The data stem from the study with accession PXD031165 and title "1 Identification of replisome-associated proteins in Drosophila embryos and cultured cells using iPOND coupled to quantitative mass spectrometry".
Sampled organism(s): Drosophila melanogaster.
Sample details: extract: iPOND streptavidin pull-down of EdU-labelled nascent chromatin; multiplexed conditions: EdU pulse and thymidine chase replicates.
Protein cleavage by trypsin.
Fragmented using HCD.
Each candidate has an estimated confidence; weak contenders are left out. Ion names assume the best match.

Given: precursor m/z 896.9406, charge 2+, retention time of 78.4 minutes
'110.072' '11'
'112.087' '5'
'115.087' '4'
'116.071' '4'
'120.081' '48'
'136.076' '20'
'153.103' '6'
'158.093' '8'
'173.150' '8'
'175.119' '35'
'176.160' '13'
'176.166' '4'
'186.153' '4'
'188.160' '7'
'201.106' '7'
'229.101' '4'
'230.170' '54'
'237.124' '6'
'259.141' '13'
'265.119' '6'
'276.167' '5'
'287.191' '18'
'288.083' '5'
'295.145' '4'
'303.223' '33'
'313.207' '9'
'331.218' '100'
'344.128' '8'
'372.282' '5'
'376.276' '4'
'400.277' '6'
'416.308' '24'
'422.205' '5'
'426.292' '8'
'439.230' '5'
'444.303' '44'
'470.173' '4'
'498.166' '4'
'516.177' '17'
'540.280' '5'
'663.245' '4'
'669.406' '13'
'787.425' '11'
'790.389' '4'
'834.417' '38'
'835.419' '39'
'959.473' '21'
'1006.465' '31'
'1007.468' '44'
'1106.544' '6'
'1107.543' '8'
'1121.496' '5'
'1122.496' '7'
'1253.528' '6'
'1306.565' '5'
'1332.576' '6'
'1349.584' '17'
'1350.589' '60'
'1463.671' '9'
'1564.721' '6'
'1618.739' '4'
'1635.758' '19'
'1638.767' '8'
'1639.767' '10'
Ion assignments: 175.119 y1 +R | 276.167 y2 +T | 439.230 y3 +Y | 540.280 y4 +T | 834.417 y6 +FF | 1006.465 y8 +GD | 1121.496 y9 +D | 1349.584 y11 +PM | 331.218 b1 +[TMT6plex]-T | 444.303 b2 +I | 787.425 b5 +PMD | 959.473 b7 +GD | 1106.544 b8 +F | 158.093 y1-NH3 | 259.141 y2-NH3 | 422.205 y3-NH3 | 426.292 b2-H2O | 303.223 a1 | 416.308 a2 | 201.106 int PM-CO | 229.101 int PM | 237.124 int TY-CO | 265.119 int TY | 288.083 int DGD | 295.145 int FF | 344.128 int PMD | 516.177 int PMDGD | 663.245 int PMDGDF | 112.087 imm R-NH3 | 120.081 imm F | 136.076 imm Y | 230.170 intact tag | 835.419 y6+i | 1122.496 y9+i
ID: [TMT6plex]-TIPMDGDFFTYTR (very high)
Molecular formula: C79[13C]4H122N17[15N]O24S; Theoretical neutral mass: 1791.8705 Da; Precursor error: -2.1 ppm; Backbone bonds with an ion: 10 of 12; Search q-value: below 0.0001; Residues whose order the peaks leave open: P3-M4, G6-D7